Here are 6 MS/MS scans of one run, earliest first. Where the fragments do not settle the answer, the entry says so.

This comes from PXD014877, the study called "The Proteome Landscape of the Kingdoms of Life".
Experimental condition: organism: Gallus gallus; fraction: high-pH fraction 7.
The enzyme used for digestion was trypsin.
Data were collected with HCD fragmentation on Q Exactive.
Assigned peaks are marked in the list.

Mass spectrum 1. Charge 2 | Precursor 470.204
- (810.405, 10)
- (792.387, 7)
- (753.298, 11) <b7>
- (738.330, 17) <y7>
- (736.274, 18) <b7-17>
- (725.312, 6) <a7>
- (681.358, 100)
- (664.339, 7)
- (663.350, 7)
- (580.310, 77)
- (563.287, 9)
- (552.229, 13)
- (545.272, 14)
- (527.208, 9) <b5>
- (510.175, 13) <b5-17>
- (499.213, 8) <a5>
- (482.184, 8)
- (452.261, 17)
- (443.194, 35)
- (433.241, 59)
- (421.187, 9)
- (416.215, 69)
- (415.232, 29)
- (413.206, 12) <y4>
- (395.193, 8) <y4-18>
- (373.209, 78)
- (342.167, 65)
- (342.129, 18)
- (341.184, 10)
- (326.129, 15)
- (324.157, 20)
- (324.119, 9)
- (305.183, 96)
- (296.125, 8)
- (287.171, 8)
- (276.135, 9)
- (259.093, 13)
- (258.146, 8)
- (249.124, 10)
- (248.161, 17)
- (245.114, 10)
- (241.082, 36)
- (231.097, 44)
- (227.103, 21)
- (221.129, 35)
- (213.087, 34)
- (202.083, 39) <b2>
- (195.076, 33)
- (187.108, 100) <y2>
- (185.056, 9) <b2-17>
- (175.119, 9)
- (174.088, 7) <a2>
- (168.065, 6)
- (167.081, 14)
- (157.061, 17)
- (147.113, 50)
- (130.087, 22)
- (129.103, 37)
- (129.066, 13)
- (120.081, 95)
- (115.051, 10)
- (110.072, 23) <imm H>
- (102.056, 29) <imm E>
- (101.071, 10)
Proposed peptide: SNMGHPEPA [30%]; else none of these [70%]

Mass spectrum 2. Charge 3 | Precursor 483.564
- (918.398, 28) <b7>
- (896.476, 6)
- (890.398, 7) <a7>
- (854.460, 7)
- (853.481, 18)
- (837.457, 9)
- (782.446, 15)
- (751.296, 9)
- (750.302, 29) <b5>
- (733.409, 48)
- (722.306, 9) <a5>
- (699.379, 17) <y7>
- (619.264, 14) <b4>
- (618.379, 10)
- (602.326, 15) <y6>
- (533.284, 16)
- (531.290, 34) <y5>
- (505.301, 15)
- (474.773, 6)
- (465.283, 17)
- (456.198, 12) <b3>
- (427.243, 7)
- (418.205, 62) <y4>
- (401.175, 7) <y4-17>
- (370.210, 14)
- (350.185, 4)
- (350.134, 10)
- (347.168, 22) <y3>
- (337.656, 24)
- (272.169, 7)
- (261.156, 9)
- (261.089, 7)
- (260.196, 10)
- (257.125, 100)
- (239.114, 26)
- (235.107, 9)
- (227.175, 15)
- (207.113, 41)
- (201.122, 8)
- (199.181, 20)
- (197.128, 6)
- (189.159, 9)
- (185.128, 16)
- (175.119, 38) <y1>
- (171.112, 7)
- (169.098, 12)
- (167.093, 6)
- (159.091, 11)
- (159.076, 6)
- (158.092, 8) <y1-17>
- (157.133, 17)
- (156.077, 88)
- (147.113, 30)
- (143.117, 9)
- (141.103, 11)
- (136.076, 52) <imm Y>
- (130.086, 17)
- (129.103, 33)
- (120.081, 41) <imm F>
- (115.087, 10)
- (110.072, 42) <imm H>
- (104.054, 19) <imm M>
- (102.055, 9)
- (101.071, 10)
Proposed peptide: FNH[Carbamidomethyl]YMPAIAGDR [60%]; else [Carbamidomethyl]-FNHYMPAIAGDR [15%]; else none of these [25%]

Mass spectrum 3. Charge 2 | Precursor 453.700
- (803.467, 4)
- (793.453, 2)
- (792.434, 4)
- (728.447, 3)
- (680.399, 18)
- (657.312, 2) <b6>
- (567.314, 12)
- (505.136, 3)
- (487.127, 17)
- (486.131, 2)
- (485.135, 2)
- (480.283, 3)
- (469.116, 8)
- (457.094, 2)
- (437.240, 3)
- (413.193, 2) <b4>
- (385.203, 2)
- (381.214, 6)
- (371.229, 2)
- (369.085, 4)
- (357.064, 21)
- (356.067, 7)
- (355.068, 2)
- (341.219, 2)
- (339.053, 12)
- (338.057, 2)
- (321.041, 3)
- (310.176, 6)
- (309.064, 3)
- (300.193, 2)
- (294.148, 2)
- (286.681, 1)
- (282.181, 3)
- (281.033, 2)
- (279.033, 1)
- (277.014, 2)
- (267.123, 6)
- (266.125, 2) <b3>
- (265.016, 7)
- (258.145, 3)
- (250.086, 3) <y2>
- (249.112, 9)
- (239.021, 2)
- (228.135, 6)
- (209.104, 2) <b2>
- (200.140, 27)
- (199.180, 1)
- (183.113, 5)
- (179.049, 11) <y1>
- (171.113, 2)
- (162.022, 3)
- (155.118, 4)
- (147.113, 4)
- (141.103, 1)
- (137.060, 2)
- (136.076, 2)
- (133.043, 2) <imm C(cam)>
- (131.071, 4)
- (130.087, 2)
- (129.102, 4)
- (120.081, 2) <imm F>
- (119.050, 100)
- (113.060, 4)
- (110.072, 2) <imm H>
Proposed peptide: AHGFPFAC[Carbamidomethyl] [60%]; else none of these [40%]

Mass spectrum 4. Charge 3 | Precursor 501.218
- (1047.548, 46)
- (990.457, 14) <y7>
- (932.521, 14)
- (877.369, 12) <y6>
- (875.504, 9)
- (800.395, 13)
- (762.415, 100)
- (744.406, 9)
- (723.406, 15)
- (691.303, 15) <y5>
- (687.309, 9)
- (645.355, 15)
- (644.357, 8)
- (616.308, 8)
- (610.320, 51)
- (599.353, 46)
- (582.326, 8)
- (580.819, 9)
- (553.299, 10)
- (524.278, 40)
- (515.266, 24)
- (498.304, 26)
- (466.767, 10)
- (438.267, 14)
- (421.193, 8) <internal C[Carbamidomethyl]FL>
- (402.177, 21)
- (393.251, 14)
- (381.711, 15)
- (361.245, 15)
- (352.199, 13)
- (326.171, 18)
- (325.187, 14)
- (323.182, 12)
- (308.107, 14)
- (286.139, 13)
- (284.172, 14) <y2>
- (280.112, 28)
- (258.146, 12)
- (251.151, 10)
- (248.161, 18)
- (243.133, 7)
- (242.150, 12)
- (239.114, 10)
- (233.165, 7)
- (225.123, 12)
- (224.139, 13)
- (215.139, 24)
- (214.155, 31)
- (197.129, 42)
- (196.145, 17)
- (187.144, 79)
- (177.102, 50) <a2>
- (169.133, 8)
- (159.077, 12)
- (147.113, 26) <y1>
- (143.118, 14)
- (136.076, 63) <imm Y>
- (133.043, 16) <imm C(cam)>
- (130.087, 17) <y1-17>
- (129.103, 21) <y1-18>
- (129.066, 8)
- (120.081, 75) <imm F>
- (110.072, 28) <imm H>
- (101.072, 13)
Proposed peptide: GFC[Carbamidomethyl]FLE[Carbamidomethyl]YEDHK [70%]; else none of these [30%]

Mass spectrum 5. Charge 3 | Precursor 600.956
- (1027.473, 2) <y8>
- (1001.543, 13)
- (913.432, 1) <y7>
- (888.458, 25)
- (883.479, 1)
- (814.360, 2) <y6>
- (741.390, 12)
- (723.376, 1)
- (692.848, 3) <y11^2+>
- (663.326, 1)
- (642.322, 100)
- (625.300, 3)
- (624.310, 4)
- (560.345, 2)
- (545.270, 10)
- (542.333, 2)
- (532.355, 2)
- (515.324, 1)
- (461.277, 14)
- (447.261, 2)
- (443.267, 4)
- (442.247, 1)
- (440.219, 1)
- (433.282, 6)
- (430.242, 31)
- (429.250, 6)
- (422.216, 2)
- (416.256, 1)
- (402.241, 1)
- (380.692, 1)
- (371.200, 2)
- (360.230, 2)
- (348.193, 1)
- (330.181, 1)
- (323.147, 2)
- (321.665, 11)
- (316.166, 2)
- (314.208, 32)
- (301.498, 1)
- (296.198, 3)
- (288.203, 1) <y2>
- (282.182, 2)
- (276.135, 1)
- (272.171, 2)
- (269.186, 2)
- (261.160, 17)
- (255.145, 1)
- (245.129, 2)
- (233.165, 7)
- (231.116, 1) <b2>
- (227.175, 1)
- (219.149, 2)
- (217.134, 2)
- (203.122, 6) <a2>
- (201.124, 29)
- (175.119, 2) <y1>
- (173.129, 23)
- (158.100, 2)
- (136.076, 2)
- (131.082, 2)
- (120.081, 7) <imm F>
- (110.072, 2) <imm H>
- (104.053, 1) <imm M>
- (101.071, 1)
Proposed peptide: MVGEPFLNVNC[Carbamidomethyl]DHLR [80%]; else none of these [20%]

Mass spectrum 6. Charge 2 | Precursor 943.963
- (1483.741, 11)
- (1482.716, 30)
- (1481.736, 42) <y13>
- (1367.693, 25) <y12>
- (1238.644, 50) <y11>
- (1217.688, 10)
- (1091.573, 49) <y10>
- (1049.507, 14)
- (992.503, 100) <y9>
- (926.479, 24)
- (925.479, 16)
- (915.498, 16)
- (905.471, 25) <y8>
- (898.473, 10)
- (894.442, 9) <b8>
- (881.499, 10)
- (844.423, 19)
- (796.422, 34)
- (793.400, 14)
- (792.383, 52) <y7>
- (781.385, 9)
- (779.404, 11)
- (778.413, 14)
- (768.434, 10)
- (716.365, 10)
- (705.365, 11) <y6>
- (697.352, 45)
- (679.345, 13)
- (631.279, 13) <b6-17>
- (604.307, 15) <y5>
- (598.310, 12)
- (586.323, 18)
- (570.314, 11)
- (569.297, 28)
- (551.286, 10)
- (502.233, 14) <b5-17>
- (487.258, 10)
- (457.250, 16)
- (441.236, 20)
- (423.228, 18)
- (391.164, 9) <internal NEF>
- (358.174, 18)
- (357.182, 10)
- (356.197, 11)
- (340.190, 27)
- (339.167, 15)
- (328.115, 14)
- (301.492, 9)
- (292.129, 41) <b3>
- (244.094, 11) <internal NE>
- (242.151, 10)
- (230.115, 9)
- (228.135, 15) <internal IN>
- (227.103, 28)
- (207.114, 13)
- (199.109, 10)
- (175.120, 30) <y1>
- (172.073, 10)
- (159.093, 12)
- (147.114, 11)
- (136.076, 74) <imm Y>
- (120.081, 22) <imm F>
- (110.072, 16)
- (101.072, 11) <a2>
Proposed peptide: AGYINEFVSISTNLSDR via the M+1 peak [75%]; else AGYIN[Deamidated]EFVSISTNLSDR [10%]